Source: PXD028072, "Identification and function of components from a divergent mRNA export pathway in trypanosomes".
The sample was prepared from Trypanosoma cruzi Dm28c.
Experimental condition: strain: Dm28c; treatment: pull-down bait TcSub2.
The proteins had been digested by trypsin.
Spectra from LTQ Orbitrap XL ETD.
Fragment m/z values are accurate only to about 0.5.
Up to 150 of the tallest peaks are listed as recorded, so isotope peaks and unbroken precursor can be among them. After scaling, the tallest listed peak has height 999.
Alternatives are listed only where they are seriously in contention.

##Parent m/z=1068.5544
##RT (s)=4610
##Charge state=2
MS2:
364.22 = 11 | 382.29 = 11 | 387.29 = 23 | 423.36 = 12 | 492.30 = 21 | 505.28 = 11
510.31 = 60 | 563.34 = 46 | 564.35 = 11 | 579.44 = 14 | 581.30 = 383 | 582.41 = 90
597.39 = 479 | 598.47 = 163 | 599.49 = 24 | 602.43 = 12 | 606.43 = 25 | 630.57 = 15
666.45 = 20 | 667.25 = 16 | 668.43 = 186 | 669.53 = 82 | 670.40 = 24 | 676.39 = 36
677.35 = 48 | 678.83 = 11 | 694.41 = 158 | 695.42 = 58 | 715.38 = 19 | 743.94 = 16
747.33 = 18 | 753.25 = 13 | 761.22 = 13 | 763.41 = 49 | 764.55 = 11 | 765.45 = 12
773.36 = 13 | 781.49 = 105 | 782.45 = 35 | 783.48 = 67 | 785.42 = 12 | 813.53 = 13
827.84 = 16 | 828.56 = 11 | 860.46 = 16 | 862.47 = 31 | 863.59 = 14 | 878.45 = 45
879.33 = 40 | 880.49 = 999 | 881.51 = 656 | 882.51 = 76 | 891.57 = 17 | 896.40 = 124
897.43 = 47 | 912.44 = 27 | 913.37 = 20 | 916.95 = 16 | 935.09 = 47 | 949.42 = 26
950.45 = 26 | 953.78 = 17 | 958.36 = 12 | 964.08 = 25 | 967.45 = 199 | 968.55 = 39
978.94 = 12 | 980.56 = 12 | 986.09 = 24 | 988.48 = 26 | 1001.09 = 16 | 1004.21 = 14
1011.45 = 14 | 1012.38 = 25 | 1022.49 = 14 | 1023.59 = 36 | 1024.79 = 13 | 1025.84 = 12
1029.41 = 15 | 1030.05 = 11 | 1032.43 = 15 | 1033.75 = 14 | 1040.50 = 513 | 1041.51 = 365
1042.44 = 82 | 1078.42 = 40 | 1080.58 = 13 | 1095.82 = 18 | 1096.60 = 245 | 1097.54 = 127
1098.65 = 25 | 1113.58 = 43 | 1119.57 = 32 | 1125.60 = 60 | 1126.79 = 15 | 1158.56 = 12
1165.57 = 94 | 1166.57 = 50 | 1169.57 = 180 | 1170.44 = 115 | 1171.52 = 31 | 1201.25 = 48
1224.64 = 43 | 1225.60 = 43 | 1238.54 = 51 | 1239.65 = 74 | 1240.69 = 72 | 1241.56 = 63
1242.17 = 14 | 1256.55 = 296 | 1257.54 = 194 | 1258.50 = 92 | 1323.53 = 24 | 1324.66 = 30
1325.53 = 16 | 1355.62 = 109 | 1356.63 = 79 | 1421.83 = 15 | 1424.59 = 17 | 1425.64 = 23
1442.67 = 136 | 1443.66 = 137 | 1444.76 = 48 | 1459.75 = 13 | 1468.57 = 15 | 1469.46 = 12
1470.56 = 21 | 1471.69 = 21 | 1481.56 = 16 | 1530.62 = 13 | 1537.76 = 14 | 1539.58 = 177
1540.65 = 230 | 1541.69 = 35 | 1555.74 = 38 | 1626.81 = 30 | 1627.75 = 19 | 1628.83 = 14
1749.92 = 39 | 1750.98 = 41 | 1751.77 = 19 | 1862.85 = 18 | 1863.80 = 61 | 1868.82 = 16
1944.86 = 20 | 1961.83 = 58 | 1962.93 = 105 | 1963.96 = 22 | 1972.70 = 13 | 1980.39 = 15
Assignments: 387.29: y3 +LVR, 597.39: y5 +PL, 668.43: y6 +A, 783.48: y7 +D, 880.49: y8 +P, 1040.50: y9 +C[Carbamidomethyl], 1169.57: y10 +E, 1355.62: y12 +DA, 1442.67: y13 +S, 1555.74: y14 +L, 1626.81: y15 +A, 510.31: b4, 581.30: b5 +A, 694.41: b6 +L, 781.49: b7 +S, 896.40: b8 +D, 967.45: b9 +A, 1096.60: b10 +E, 1256.55: b11 +C[Carbamidomethyl], 1539.58: b14 +PDA, 1749.92: b16 +PL, 1961.83: b18 +LV, 862.47: y8-H2O, 1023.59: y9-NH3, 1425.64: y13-NH3, 1962.93: y18-H2O, 492.30: b4-H2O, 563.34: b5-H2O, 676.39: b6-H2O, 677.35: b6-NH3, 763.41: b7-H2O, 878.45: b8-H2O, 949.42: b9-H2O, 1078.42: b10-H2O, 1238.54: b11-H2O, 1239.65: b11-NH3, 666.45: a6, 582.41: b5 isotope, 598.47: y5 isotope, 669.53: y6 isotope, 695.42: b6 isotope, 764.55: b7-H2O isotope, 782.45: b7 isotope, 863.59: y8-H2O isotope, 881.51: y8 isotope, 897.43: b8 isotope, 968.55: b9 isotope, 1024.79: y9-NH3 isotope, 1041.51: y9 isotope, 1097.54: b10 isotope, 1170.44: y10 isotope, 1257.54: b11 isotope, 1356.63: y12 isotope, 1443.66: y13 isotope, 1627.75: y15 isotope, 1750.98: b16 isotope
Candidate: [Delta:H(2)C(2)]-ELLQALSDAEC[Carbamidomethyl]PDAPLLVR
Reliability: highly likely, 90%
Calculated monoisotopic mass: 2135.0933 Da
Precursor error: +0.5 ppm
Intensity explained: 75%
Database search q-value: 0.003
Protein match: Uncharacterized protein (TCDM_06825, V5BFQ6)
Measured neutral mass: 2135.094 Da
Order not fixed by the main ion series: E1-Q4, P15-L16, L17-V18